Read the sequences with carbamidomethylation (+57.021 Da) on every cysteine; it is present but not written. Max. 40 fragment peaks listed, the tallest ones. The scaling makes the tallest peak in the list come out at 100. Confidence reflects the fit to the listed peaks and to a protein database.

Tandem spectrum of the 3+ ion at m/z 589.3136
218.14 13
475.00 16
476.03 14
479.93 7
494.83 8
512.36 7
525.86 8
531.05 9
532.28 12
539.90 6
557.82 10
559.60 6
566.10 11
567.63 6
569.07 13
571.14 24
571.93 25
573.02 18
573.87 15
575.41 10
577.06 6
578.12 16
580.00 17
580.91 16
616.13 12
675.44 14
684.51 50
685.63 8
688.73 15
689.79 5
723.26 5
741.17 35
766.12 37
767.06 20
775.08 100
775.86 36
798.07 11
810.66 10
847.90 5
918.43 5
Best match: ATLLHREEQLNAGDAK
Confidence: very high, 99%
Chemical formula: C74H124N24O26
Calculated monoisotopic mass: 1764.9119 Da
Matched intensity: 49%
Bonds covered: 9 of 15
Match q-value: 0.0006
Species: Trypanosoma brucei
Order not fixed by the main ion series: R6-Q9, N11-D14
What each peak is:
218.14,y2
531.05,b9-H2O++
532.28,y14+++
539.90,b9++
566.10,y15+++
575.41,y6
616.13,y11++
675.44,b6-NH3 or y12-H2O++
684.51,y12++
741.17,y13++
766.12,b14-H2O++
775.08,b14++
810.66,b15++
847.90,y15++

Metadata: The sample material stems from Trypanosoma brucei. Cell lysate passed over TbUMSBP2 affinity column; high-salt eluates separated by SDS-PAGE, bands excised and trypsin-digested; peptides analysed by LC-MS/MS on LTQ Orbitrap. Conditions of this sample: material: cell lysate; treatment: affinity pull-down with TbUMSBP2 bait; extract: high-salt eluate, SDS-PAGE gel band, tryptic digest. Protease used: trypsin. Fragmentation by CID; spectra measured on LTQ Orbitrap. Fragment tolerance: 0.5 m/z.